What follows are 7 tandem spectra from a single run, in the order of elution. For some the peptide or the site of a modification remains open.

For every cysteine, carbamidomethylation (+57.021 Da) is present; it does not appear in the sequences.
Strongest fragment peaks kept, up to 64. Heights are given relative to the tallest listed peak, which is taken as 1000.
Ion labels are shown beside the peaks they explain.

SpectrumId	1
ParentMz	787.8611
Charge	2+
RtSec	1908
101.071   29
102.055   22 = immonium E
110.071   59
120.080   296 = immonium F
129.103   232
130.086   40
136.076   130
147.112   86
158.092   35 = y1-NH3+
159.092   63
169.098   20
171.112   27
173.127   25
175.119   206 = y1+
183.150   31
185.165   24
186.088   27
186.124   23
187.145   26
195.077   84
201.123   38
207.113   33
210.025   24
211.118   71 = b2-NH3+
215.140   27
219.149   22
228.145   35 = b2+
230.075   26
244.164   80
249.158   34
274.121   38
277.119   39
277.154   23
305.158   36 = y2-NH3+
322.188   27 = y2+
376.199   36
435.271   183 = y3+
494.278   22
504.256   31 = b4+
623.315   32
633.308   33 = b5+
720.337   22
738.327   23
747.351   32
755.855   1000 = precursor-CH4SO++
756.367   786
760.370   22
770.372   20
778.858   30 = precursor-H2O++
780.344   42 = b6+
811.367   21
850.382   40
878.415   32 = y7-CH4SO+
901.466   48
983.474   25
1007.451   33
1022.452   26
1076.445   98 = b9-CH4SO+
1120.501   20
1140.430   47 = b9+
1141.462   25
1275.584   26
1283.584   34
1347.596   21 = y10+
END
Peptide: ARFEEM(+15.99)NMDLFR
Match probability: 70%
Other possibilities: ARFEEMNM(+15.99)DLFR - 30%

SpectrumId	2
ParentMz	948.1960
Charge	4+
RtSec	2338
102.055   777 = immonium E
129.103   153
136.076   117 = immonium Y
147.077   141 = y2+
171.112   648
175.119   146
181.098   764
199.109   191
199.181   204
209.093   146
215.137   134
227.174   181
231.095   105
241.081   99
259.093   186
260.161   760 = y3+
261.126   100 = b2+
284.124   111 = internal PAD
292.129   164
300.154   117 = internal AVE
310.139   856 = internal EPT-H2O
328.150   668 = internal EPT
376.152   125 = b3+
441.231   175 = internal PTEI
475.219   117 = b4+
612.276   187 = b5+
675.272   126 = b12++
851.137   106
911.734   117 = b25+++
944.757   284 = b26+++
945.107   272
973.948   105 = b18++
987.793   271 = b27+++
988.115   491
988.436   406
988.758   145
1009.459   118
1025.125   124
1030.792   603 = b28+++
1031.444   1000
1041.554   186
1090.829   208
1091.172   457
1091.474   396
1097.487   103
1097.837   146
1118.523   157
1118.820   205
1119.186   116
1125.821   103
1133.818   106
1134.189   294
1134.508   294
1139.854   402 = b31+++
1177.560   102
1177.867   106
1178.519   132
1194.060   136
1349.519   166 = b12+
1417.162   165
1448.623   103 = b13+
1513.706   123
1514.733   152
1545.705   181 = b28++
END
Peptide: LM(+15.99)DVHGDYSAEDVGVKVDRPADEM(+15.99)AVEEPTEIIGA
Match probability: 90%

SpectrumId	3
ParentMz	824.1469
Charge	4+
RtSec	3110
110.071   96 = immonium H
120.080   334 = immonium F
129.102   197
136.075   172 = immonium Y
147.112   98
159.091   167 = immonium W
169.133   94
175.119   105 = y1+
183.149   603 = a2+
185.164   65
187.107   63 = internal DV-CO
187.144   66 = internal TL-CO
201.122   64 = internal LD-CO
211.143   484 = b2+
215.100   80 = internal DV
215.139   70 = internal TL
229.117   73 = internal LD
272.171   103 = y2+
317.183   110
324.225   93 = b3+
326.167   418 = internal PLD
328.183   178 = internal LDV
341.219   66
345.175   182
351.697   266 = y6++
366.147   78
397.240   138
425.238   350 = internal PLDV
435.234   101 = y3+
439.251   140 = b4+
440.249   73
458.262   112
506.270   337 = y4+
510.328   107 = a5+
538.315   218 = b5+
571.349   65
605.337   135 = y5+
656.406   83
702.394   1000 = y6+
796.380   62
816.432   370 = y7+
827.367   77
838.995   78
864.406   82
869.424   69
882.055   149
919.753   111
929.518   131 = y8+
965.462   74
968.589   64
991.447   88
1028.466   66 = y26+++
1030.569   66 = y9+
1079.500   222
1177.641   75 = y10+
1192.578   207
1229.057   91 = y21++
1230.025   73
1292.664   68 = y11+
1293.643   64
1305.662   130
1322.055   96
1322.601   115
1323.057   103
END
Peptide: IPLDVIWNDDDHMDGHKDFTLNPVAYPR
Match probability: 99%

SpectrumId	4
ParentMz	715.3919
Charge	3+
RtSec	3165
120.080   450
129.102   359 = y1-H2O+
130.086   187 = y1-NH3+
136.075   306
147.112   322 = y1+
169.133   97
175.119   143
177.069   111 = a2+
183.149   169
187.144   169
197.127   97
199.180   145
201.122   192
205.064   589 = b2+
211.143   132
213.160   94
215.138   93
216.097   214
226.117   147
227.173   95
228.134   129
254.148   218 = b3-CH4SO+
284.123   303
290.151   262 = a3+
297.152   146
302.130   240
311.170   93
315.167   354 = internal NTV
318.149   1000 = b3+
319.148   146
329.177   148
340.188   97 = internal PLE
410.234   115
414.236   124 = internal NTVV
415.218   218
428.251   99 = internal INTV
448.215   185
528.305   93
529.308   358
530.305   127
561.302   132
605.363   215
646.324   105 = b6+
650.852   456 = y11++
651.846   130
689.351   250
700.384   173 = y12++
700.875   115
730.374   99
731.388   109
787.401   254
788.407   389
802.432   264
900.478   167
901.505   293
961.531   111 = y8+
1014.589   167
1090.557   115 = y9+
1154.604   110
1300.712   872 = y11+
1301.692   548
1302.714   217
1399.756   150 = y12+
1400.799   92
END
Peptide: M(+15.99)GLINTVVPLEDLEKETVK
Match probability: 90%

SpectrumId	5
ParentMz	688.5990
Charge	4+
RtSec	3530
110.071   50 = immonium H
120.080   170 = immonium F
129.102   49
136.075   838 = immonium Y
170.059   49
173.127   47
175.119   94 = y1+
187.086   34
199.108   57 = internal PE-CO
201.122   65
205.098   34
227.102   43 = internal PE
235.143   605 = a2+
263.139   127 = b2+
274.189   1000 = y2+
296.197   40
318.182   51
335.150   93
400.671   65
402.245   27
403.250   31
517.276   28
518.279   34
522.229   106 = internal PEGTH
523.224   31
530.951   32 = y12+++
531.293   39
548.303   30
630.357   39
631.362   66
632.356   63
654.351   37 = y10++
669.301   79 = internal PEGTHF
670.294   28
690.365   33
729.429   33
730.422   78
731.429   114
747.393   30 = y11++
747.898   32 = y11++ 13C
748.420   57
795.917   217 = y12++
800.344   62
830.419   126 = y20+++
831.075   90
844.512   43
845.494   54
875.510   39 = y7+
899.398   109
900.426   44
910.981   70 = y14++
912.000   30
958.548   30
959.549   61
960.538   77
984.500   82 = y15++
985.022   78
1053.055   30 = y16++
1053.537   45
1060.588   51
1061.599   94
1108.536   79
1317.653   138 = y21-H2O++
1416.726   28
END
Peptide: VYPEGTHFMVPWFERPIIYDVR
Match probability: 90%

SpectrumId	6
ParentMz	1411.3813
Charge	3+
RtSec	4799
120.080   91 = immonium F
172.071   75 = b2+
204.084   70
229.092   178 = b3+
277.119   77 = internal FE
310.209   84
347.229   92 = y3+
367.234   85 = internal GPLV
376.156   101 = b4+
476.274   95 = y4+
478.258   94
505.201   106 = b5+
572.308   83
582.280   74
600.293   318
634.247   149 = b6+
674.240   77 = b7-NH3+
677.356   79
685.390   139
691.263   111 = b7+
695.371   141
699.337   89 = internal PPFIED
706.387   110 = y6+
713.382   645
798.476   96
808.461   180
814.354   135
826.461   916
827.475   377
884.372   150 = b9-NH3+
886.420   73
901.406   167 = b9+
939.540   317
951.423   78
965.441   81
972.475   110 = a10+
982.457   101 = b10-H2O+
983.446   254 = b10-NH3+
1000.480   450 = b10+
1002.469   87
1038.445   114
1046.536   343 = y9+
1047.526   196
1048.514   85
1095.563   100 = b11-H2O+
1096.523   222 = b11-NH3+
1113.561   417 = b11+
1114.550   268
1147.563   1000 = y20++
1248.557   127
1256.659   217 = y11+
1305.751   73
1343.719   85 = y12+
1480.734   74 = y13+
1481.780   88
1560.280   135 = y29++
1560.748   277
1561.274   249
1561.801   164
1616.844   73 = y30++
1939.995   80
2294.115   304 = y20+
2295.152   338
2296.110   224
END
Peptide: NGGFEEGPLVLPGSTTGVLIPPFIEDDHSPLPGWMVESLK
Match probability: 90%

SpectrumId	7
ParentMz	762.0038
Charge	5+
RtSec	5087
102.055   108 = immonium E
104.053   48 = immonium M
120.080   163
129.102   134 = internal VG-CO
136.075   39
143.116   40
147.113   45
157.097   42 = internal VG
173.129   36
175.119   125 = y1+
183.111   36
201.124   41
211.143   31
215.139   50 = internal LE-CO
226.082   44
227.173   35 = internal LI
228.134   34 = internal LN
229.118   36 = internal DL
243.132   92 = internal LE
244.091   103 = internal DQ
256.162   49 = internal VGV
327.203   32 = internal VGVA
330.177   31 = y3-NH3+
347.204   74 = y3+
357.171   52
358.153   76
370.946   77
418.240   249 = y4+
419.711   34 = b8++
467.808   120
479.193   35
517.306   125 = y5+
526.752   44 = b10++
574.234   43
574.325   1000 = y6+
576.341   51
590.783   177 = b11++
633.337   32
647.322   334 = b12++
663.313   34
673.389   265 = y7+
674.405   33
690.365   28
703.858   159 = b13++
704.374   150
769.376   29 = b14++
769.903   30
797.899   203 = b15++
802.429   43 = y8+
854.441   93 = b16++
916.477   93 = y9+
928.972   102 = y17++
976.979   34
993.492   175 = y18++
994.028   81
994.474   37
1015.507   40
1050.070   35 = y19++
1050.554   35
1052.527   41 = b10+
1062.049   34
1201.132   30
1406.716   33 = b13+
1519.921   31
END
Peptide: SRGDTHLAVDQLIMGLLEDSQIRDLLNEVGVATAR
Match probability: 90%

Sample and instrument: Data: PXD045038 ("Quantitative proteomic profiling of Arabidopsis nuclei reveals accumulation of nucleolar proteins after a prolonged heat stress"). Source species: Arabidopsis thaliana. The study asks how heat stress changes the nuclear proteome of Arabidopsis seedlings. Nuclei were isolated from 15-day-old Col-0 seedlings at 22 °C, after 37 °C for 4 h or 24 h, and after 24 h recovery at 22 °C, with three biological replicates each, and analysed by label-free quantification. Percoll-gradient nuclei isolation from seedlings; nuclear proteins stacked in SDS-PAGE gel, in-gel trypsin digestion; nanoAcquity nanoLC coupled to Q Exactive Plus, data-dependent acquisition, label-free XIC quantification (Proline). The sample: strain: Col-0; material: seedling nuclei; time: 15-day-old seedlings; medium: MS medium with 1% sucrose; extract: nuclear protein extract. Protease: trypsin. Data were collected on Q Exactive Plus.